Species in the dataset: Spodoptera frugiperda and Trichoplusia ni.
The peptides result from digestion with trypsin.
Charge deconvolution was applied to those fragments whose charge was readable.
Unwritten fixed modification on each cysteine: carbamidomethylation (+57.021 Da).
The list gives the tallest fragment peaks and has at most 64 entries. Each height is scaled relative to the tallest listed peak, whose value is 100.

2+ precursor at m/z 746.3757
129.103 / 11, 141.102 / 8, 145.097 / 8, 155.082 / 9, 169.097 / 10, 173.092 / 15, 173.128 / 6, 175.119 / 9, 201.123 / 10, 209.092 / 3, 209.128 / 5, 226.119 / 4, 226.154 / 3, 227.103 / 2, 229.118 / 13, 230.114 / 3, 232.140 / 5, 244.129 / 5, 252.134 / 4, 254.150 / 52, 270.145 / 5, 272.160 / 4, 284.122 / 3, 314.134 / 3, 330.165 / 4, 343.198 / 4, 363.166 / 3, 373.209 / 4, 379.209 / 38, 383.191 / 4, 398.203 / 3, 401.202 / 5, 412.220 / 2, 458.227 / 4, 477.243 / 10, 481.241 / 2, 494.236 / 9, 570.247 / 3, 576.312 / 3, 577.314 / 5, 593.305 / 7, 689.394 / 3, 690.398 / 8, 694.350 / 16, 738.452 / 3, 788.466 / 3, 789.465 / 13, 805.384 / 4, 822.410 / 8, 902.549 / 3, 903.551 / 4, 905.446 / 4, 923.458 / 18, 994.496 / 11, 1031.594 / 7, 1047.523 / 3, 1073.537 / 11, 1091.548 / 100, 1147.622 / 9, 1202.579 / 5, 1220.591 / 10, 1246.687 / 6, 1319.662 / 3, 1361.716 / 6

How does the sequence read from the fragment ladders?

Neutral precursor mass: 1490.737 Da, from m/z 746.3757 at charge 2+.

Reading the y ions from the C-terminus, with water plus a proton (19.018) as the start:
y1 175.119: +156.101 = R
y2 232.140: +57.021 = G
y3 379.209: +147.069 = F
y4 494.236: +115.027 = D
y5 593.305: +99.069 = V
y6 694.350: +101.045 = T
y7 822.410: +128.060 = Q
y8 923.458: +101.048 = T
y9 994.496: +71.038 = A
y10 1091.548: +97.052 = P
y11 1220.591: +129.043 = E
y12 1319.662: +99.071 = V
What is left from the last y ion to MH+: 172.08 = possibly A + T

b series, N-terminal residue first, counted from a proton (1.007):
b2 173.092: +172.085 = possibly A + T
b3 272.160: +99.068 = V
b4 401.202: +129.042 = E

Combined: [gap 172.085]VEPATQTVDFGR. These steps give only the mass of each gap.

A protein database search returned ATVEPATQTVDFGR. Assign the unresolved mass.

Gap 172.085 -> AT (172.085)
Calculated mass 1490.737 Da; observed 1490.737 Da.

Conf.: firm
Peak annotations:
175.119 → y1
232.140 → y2
379.209 → y3
494.236 → y4
593.305 → y5
694.350 → y6
822.410 → y7
923.458 → y8
994.496 → y9
1091.548 → y10
1220.591 → y11
1319.662 → y12
173.092 → b2
272.160 → b3
401.202 → b4
805.384 → y7-NH3
905.446 → y8-H2O
1073.537 → y10-H2O
1202.579 → y11-H2O
155.082 → b2-H2O
254.150 → b3-H2O
383.191 → b4-H2O
145.097 → a2
373.209 → a4
141.102 → PA-CO internal
169.097 → PA internal
173.128 → TV-CO internal
201.123 → TV internal
209.092 → EP-H2O internal
227.103 → EP internal
229.118 → VE internal
230.114 → TQ internal
252.134 → PAT-H2O internal
270.145 → PAT internal
330.165 → TVE internal
398.203 → PATQ internal